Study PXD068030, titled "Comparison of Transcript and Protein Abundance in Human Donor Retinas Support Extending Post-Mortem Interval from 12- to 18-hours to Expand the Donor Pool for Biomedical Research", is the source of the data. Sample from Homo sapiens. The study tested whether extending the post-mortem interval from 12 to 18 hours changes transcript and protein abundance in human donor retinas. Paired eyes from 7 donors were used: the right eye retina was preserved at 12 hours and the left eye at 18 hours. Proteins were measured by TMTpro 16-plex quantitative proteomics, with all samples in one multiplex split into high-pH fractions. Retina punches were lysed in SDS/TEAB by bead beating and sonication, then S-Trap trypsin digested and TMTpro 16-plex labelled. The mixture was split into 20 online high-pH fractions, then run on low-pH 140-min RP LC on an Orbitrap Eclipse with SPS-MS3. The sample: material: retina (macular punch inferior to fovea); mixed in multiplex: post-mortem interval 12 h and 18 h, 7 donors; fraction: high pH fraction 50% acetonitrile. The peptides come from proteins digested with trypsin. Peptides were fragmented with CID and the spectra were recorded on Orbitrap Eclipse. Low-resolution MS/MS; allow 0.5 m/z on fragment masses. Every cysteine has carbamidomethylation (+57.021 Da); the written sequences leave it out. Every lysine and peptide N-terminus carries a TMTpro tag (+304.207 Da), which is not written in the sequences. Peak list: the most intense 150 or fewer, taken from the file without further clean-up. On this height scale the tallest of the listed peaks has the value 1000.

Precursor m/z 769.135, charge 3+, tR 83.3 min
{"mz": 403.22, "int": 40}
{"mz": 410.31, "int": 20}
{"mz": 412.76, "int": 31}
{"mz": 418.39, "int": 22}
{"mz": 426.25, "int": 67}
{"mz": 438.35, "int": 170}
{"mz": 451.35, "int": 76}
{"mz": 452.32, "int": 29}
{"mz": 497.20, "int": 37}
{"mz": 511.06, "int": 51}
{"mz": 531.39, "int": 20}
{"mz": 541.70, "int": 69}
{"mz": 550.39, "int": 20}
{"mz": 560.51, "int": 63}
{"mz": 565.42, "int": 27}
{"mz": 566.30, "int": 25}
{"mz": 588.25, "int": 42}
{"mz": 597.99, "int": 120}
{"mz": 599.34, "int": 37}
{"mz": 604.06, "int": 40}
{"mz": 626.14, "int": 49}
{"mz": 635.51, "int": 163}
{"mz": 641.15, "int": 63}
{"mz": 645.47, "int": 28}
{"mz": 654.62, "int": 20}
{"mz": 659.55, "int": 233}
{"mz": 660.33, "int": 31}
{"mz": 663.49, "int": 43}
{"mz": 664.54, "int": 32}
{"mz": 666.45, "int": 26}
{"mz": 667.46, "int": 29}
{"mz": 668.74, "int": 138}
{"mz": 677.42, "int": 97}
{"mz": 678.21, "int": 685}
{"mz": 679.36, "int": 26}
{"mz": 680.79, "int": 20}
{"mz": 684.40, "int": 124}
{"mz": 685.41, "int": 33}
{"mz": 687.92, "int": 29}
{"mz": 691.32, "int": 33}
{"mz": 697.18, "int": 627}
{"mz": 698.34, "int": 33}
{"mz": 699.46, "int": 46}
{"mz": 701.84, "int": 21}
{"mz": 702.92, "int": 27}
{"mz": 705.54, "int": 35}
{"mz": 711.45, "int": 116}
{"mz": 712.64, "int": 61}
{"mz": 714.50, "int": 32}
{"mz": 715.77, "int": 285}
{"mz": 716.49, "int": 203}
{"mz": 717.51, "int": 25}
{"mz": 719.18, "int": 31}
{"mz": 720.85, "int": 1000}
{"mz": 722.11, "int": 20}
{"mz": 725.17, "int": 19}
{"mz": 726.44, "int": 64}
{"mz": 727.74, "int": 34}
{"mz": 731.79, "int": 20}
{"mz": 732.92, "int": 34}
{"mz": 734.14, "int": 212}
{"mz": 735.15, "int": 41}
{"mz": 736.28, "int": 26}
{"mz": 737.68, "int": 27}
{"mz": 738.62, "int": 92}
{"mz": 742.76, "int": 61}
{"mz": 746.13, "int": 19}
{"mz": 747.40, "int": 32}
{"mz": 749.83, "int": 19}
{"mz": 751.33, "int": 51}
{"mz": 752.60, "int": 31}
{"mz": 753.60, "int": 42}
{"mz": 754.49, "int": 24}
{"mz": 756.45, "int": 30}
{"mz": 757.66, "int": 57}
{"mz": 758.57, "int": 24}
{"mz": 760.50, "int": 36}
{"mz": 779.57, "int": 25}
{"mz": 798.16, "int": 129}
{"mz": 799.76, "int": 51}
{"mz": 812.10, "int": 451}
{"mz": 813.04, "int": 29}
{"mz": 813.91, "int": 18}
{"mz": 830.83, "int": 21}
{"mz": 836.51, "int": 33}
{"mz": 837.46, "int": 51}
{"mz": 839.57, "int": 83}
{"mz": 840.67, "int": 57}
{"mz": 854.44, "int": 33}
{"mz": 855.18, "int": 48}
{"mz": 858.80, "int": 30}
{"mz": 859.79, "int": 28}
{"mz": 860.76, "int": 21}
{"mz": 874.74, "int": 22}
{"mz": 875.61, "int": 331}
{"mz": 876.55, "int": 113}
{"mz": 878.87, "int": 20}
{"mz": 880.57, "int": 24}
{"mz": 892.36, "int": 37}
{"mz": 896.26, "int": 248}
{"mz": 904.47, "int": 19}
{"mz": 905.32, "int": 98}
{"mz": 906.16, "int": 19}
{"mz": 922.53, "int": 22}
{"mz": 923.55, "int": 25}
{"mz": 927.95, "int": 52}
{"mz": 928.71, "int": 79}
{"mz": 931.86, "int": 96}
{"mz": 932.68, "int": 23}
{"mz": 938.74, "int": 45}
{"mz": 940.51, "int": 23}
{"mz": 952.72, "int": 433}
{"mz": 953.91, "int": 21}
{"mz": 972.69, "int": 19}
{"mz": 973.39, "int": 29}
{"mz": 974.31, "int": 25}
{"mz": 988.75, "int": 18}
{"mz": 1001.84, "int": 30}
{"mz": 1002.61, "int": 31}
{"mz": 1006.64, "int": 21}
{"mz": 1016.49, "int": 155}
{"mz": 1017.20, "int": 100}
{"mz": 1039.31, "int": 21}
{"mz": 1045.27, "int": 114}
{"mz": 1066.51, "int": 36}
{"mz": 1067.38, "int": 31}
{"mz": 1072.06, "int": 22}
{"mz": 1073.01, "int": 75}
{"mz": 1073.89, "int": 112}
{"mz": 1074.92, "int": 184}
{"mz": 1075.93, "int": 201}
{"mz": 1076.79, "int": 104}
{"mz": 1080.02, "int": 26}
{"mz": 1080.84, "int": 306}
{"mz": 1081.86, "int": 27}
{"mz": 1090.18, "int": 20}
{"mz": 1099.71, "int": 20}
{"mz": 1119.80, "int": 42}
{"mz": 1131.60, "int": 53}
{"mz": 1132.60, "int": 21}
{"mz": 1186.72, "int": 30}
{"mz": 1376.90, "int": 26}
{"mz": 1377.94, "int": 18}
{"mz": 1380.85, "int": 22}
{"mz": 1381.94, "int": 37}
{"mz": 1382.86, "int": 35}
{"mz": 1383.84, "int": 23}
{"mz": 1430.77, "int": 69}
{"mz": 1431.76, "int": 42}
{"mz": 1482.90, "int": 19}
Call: SKPVVSFIAGLTAPPGR [99%]
PTMs: only the fixed ones
Theoretical neutral mass: 2304.3815 Da
Explained intensity: 16%
Taxon: Homo sapiens
Cleavage: one end was not made by the enzyme
Stretches of unproven order: S1-V5, A9-G10, L11-T12, P14-R17
Fragment ions:
y4 426.25
b7++ 677.42
y7 711.45
y7 13C 712.64
b8++ 734.14
b10++ 798.16
y9 839.57
y9 13C 840.67
b12-H2O++ 896.26
b12++ 905.32
b13-H2O++ 931.86
y10 952.72
y10 13C 953.91
y11 1099.71
b5 1119.80
y12 1186.72